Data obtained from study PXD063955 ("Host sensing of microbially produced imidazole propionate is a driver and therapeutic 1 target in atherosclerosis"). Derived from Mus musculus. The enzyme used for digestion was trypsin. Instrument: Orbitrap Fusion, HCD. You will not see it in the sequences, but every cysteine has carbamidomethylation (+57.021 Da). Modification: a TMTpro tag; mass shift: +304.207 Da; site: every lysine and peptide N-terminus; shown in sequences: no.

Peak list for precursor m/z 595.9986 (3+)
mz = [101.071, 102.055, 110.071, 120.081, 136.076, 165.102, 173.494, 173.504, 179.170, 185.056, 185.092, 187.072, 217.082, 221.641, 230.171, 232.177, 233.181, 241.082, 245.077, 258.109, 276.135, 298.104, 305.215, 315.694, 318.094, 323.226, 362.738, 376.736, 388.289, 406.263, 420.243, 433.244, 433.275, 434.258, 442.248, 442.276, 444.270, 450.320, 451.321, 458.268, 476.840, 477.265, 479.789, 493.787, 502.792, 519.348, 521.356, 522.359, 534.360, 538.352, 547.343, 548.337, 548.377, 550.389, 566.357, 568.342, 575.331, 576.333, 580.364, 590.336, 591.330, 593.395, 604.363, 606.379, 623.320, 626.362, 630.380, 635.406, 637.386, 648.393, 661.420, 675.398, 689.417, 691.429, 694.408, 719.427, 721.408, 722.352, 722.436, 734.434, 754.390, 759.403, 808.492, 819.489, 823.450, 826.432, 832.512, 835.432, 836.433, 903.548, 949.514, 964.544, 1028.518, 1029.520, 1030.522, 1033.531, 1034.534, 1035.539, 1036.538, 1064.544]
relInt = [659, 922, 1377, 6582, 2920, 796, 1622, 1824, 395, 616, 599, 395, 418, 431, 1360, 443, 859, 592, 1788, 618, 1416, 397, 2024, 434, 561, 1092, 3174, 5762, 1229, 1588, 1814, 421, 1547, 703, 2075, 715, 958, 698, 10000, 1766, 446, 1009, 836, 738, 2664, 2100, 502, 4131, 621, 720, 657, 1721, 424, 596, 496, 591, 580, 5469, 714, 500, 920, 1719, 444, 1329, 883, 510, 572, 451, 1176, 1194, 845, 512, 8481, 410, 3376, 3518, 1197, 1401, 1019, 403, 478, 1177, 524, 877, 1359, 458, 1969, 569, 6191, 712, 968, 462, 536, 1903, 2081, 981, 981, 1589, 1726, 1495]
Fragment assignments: 451.321 y1 +K; 522.359 y2 +A; 593.395 y3 +A; 722.436 y4 +E; 406.263 b1 +T; 519.348 b2 +L; 606.379 b3 +S; 721.408 b4 +D; 836.433 b5 +D; 949.514 b6 +L; 1064.544 b7 +D; 318.094 int SDD; 102.055 imm. E; 305.215 whole tag
Hits:
  TLSDDLDEAAK - 99%
Modified residues: only the fixed ones
Calculated monoisotopic mass: 1784.9653 Da
Mass error: +4.8 ppm
Share of listed intensity explained: 24%
Bond coverage: 10 of 10
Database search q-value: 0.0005
Species: Mus musculus
Precursor neutral mass: 1784.974 Da